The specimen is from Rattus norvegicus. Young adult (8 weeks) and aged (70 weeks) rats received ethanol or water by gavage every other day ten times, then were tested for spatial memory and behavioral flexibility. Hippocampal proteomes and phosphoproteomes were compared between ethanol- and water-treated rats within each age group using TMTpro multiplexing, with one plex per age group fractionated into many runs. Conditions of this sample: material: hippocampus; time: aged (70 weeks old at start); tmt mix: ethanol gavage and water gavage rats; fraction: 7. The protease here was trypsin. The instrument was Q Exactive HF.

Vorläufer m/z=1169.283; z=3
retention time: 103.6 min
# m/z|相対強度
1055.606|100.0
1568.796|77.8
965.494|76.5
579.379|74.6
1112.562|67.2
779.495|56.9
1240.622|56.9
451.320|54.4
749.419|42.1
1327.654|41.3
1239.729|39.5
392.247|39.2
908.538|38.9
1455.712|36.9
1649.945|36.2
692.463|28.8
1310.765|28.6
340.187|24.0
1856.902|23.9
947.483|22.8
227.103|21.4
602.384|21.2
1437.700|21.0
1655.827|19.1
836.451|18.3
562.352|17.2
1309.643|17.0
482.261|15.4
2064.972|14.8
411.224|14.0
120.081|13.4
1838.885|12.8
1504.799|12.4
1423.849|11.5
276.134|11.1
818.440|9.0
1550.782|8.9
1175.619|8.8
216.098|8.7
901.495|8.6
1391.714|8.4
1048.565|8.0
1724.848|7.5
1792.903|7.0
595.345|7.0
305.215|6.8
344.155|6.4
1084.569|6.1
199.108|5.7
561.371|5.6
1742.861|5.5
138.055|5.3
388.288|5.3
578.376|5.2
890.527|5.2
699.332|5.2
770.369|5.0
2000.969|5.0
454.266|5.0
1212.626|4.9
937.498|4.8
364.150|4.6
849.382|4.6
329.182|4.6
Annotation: 451.320: y_1 +K(tmtpro), 579.379: y_2 +Q, 692.463: y_3 +I, 779.495: y_4 +S, 908.538: y_5 +E, 1055.606: y_6 +F, 1239.729: y_8 +AI, 1310.765: y_9 +A, 1423.849: y_10 +L, 1649.945: y_12 +PE, 392.247: b_1 +(tmtpro)-S, 602.384: b_3 +PL, 749.419: b_4 +M(ox), 836.451: b_5 +S, 965.494: b_6 +E, 1112.562: b_7 +F, 1240.622: b_8 +Q, 1327.654: b_9 +S, 1455.712: b_10 +Q, 1568.796: b_11 +I, 1655.827: b_12 +S, 1742.861: b_13 +S, 1856.902: b_14 +N, 561.371: y_2-H2O, 562.352: y_2-NH3, 890.527: y_5-H2O, 818.440: b_5-H2O, 901.495: b_6-CH4SO, 947.483: b_6-H2O, 1048.565: b_7-CH4SO, 1309.643: b_9-H2O, 1391.714: b_10-CH4SO, 1437.700: b_10-H2O, 1504.799: b_11-CH4SO, 1550.782: b_11-H2O, 1724.848: b_13-H2O, 1792.903: b_14-CH4SO, 1838.885: b_14-H2O, 2064.972: b_16-H2O, 937.498: a_6, 1084.569: a_7, 1212.626: a_8, 199.108: int. PE-CO, 216.098: int. QS, 227.103: int. PE, 276.134: int. FQ, 329.182: int. SQI, 340.187: int. PEL, 344.155: int. QSQ, 364.150: int. SEF, 411.224: int. PELA, 482.261: int. PELAA, 595.345: int. PELAAI, 120.081: immonium F, 305.215: intact tag
Assignment: (tmtpro)-SPLM(ox)SEFQSQISSNPELAAIFESIQK(tmtpro) - 0.99
Mods: a TMTpro tag on the N-terminus, oxidation on M4 and a TMTpro tag on K26; Theoretical neutral mass: 3504.8307 Da; Share of listed intensity explained: 96%; Bond coverage: 22 of 25; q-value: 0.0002; Precursor neutral mass: 3504.827 Da; Order not shown by the fragments: P2-L3, P15-E16, A19-I20